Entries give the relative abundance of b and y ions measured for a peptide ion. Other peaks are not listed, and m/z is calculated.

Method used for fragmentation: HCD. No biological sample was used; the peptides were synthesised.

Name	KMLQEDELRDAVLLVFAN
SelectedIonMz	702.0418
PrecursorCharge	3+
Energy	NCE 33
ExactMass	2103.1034
771.40;100% = b13++, 827.95;98% = b14++, 714.86;44% = b12++, 877.48;42% = b15++, 665.33;14% = b11++, 133.06;13% = y1+, 204.10;7% = y2+, 351.17;7% = y3+, 629.81;3% = b10++, 630.33;3% = b5+,
572.29;2% = b9++, 951.01;2% = b16++, 260.14;1% = b2+, 373.23;1% = b3+, 1143.58;1% = b9+

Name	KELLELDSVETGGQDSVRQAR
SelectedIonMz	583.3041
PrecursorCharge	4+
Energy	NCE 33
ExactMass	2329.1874
652.32;100% = y12++, 587.80;77% = y11++, 537.28;63% = y10++, 175.12;33% = y1+, 508.77;20% = y9++, 928.50;18% = b8+, 358.71;17% = y6++, 613.36;15% = b5+, 841.47;14% = b7+, 578.81;13% = b10++,
745.37;11% = y14++, 701.86;8% = y13++, 802.88;8% = y15++, 416.23;7% = y7++, 480.25;7% = y8++, 734.70;7% = y20+++, 484.31;5% = b4+, 629.33;5% = b11++, 726.44;5% = b6+, 1027.57;5% = b9+,
371.23;4% = b3+, 374.21;4% = y3+, 573.29;4% = y16+++, 716.42;4% = y6+, 464.75;2% = b8++

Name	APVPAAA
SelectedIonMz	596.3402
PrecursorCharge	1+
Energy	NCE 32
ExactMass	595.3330
329.18;100% = y4+, 169.10;51% = b2+, 268.17;9% = b3+, 232.13;6% = y3+, 436.26;6% = b5+, 507.29;5% = b6+, 365.22;4% = b4+, 428.25;4% = y5+, 161.09;3% = y2+, 525.30;2% = y6+

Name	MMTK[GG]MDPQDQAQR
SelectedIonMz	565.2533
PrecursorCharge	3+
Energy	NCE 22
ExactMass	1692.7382
716.34;100% = y11++, 421.71;92% = y7++, 781.86;32% = y12++, 617.30;30% = y5+, 852.34;25% = b6+, 263.09;21% = b2+, 842.41;15% = y7+, 665.81;14% = y10++, 502.27;11% = y4+, 374.21;9% = y3+,
479.22;8% = y8++, 745.36;7% = y6+, 426.67;6% = b6++, 539.23;6% = b8++, 606.27;6% = b4+, 737.31;6% = b5+, 175.12;4% = y1+, 303.18;4% = y2+, 544.74;4% = y9++, 957.44;4% = y8+,
1088.48;4% = y9+, 364.14;3% = b3+, 309.15;2% = y5++, 596.74;2% = b9++, 660.77;1% = b10++

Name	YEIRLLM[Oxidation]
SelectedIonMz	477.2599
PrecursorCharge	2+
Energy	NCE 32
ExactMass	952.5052
661.41;100% = y5+, 790.45;66% = y6+, 166.05;60% = y1+, 293.11;31% = b2+, 562.30;25% = b4+, 548.32;23% = y4+, 675.38;19% = b5+, 788.47;19% = b6+, 279.14;13% = y2+

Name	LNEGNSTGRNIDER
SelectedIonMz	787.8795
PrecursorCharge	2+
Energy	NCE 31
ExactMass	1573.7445
304.16;100% = y2+, 1271.60;73% = b12+, 609.79;16% = y11++, 175.12;12% = y1+, 1400.64;5% = b13+, 228.13;3% = b2+, 419.19;2% = y3+, 646.32;2% = y5+, 674.32;2% = y12++, 357.18;1% = b3+,
524.26;1% = y9++, 929.44;1% = b9+

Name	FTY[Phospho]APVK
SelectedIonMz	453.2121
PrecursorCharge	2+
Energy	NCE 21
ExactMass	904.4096
657.30;100% = y5+, 758.35;59% = y6+, 249.12;35% = b2+, 147.11;10% = y1+, 379.68;8% = y6++, 414.27;8% = y4+, 343.23;7% = y3+, 563.19;7% = b4+, 492.15;3% = b3+, 660.24;2% = b5+

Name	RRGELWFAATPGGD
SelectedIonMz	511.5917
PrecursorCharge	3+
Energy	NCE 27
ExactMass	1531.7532
594.82;100% = b10++, 345.14;72% = y4+, 544.29;41% = b9++, 671.85;33% = b12++, 700.37;25% = b13++, 508.77;18% = b8++, 134.04;14% = y1+, 191.07;13% = y2+, 473.26;8% = b7++, 248.09;4% = y3+,
446.19;4% = y5+, 399.72;2% = b6++

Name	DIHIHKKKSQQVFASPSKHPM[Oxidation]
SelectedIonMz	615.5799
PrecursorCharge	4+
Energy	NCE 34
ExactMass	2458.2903
616.32;100% = b5+, 263.11;20% = y2+, 712.34;20% = y6+, 240.13;16% = b4++, 166.05;15% = y1+, 366.18;13% = b3+, 356.68;10% = y6++, 481.61;9% = b12+++, 554.31;8% = b14+++, 721.91;8% = b12++,
479.26;7% = b4+, 874.48;7% = b15++, 400.19;6% = y7++, 530.64;6% = b13+++, 583.32;6% = b15+++, 744.40;6% = y19+++, 799.38;6% = y7+, 870.41;6% = y8+, 661.02;5% = y17+++, 672.38;5% = b11++,
830.97;5% = b14++, 229.12;4% = b2+, 733.07;4% = b19+++, 795.45;4% = b13++, 1017.48;4% = y9+, 608.35;3% = b10++, 698.71;3% = y18+++, 1030.57;3% = b18++, 372.71;2% = b6++

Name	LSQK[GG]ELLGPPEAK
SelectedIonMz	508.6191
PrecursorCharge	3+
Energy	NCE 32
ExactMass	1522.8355
598.32;100% = y6+, 541.30;52% = y5+, 711.40;34% = y7+, 444.25;28% = y4+, 700.36;24% = b5+, 813.45;24% = b6+, 147.11;16% = y1+, 201.12;16% = b2+, 271.15;16% = y5++, 705.88;9% = y12++,
218.15;8% = y2+, 571.32;6% = b4+, 824.49;6% = y8+, 953.53;6% = y9+, 299.66;4% = y6++, 329.18;4% = b3+, 653.85;4% = b11++, 347.19;3% = y3+

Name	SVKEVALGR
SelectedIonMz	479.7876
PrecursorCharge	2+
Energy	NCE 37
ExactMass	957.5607
644.37;100% = y6+, 515.33;69% = y5+, 772.47;56% = y7+, 416.26;33% = y4+, 386.74;20% = y7++, 175.12;16% = y1+, 444.25;9% = b4+, 345.22;8% = y3+, 187.11;6% = b2+, 232.14;5% = y2+,
315.20;1% = b3+, 436.27;1% = y8++

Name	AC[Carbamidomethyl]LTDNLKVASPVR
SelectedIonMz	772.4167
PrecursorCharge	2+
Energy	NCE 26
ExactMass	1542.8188
628.38;100% = y6+, 756.47;99% = y7+, 656.88;88% = y12++, 529.31;78% = y5+, 232.08;71% = b2+, 1199.67;71% = y11+, 1098.63;51% = y10+, 600.34;50% = y11++, 983.60;45% = y9+, 1015.52;44% = b9+,
1312.76;41% = y12+, 458.27;40% = y4+, 736.90;39% = y13++, 371.24;35% = y3+, 788.36;32% = b7+, 175.12;29% = y1+, 1086.56;26% = b10+, 345.16;25% = b3+, 916.46;20% = b8+, 492.30;19% = y9++,
869.56;18% = y8+, 1173.59;18% = b11+, 446.21;16% = b4+, 549.82;9% = y10++, 675.28;9% = b6+, 561.23;7% = b5+, 1369.71;6% = b13+

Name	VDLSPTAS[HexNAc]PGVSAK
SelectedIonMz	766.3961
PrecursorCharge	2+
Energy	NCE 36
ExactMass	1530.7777
558.32;100% = y6+, 215.10;24% = b2+, 328.19;14% = b3+, 305.18;13% = y3+, 415.22;9% = b4+, 1117.57;4% = y10+, 147.11;3% = y1+, 404.25;3% = y4+, 461.27;3% = y5+, 684.36;2% = b7+,
218.15;1% = y2+, 512.27;1% = b5+, 1204.61;1% = y11+

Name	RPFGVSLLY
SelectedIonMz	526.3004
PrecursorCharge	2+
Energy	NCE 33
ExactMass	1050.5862
757.44;100% = b7+, 182.08;43% = y1+, 870.52;41% = b8+, 644.35;31% = b6+, 295.17;19% = y2+, 379.22;6% = b7++, 557.32;6% = b5+, 254.16;2% = b2+, 322.68;2% = b6++, 435.76;2% = b8++,
401.23;1% = b3+, 458.25;1% = b4+